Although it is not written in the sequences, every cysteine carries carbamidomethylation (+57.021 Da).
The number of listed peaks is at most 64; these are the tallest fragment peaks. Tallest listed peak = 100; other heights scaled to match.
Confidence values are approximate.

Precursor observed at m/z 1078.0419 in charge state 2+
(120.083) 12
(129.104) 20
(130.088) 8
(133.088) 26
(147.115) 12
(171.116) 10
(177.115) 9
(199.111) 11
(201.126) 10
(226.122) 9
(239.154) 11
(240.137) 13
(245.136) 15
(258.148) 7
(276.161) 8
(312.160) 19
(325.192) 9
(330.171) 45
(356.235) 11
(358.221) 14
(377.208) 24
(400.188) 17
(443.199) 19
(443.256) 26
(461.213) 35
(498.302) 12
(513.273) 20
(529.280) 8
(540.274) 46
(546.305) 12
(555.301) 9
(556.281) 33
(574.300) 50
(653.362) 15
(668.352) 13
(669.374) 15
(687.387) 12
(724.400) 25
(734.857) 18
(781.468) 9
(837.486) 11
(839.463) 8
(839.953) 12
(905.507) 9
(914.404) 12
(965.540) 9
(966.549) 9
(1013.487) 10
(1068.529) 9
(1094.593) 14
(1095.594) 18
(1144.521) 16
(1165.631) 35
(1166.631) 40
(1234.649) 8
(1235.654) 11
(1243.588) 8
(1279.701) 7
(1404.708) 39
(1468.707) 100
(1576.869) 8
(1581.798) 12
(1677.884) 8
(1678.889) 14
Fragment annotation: 147.115: y1; 914.404: y8; 1013.487: y9; 1144.521: y10; 1243.588: y11; 1468.707: y13; 734.857: y13++; 1581.798: y14; 201.126: b2; 330.171: b3; 443.256: b4; 574.300: b5; 687.387: b6; 129.104: y1-H2O; 130.088: y1-NH3; 1404.708: y13-CH4SO; 312.160: b3-H2O; 669.374: b6-H2O; 546.305: a5; 325.192: internal PQV; 358.221: internal LML; 461.213: internal SELM; 555.301: internal PQVMV
Peptide candidates:
* ISELMLPQVMVMDM[+15.9949]TATTK: 55%
* ISELMLPQVMVM[+15.9949]DMTATTK: 40%
Same sequence; the site is what is uncertain.
Neutral mass: 2154.069 Da

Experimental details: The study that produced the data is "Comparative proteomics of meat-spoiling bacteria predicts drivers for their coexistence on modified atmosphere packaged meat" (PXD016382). Digestion: trypsin. MS2 spectra: HCD, acquired on Q Exactive HF-X.